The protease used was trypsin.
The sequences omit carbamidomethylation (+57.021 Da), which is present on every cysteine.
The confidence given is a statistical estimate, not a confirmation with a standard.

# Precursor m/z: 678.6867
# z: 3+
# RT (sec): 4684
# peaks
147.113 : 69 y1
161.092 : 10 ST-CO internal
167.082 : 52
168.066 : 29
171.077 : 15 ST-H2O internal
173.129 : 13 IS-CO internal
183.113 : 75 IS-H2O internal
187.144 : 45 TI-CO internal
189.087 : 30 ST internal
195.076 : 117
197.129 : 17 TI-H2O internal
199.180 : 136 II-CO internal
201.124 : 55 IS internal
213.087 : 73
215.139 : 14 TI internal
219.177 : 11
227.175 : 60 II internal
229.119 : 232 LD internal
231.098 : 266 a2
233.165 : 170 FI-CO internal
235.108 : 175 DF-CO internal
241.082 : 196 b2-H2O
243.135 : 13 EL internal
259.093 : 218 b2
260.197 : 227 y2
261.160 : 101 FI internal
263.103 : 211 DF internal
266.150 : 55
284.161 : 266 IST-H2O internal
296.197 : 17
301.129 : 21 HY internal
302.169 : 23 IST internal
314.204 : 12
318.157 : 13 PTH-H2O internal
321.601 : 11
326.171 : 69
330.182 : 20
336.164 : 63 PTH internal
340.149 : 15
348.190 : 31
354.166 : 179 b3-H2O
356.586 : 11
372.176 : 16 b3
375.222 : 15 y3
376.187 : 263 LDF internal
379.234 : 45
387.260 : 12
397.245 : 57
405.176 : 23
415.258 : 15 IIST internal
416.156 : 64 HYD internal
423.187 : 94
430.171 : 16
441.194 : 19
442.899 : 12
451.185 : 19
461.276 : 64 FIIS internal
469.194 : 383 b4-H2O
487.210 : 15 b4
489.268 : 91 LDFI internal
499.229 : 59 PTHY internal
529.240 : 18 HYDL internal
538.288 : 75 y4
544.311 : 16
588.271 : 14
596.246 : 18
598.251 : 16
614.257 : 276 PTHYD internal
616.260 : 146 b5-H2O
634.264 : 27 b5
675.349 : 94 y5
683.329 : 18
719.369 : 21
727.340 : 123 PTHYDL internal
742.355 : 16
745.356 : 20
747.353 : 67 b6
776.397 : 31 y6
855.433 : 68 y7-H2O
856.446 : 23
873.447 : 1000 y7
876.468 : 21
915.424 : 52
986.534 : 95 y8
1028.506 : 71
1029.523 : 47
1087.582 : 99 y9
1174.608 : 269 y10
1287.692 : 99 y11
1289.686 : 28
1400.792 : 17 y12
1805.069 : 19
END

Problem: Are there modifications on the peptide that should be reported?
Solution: No, there is none to report.

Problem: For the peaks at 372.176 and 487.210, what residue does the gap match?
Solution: gap=115.034; residue=aspartate (D); residue mass=115.027

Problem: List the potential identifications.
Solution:
- EELDFIISTIPTHYDLK	0.99

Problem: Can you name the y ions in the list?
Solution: y1, y2, y3, y4, y5, y6, y7, y8, y9, y10, y11 and y12.